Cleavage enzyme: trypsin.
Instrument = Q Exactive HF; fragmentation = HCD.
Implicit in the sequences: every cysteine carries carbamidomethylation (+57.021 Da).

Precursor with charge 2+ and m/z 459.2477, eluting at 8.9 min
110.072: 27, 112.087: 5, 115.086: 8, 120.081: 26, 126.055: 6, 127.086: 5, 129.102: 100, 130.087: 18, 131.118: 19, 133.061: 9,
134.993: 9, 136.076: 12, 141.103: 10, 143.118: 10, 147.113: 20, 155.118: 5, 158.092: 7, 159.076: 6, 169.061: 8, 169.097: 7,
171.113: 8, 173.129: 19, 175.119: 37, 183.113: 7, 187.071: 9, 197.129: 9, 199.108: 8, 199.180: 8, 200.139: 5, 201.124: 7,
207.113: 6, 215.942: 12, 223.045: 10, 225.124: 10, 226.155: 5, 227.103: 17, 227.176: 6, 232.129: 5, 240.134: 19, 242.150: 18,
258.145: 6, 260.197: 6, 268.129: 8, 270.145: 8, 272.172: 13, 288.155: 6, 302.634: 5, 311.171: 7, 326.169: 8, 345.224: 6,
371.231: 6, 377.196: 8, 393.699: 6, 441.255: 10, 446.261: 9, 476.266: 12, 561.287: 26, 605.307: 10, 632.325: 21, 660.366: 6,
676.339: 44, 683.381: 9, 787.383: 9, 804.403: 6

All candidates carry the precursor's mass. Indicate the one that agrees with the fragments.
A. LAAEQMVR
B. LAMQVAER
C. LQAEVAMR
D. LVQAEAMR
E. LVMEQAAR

Answer: C

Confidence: 99%
Peak labels:
* 676.339 = y6+
* 175.119 = y1+
* 242.150 = b2+
* 476.266 = y4+
* 225.124 = b2-NH3+
* 605.307 = y5+
* 787.383 = y7-NH3+
* 377.196 = y3+
* 158.092 = y1-NH3+
* 393.699 = y7-H2O++
* 804.403 = y7+
* 112.087 = immonium R-NH3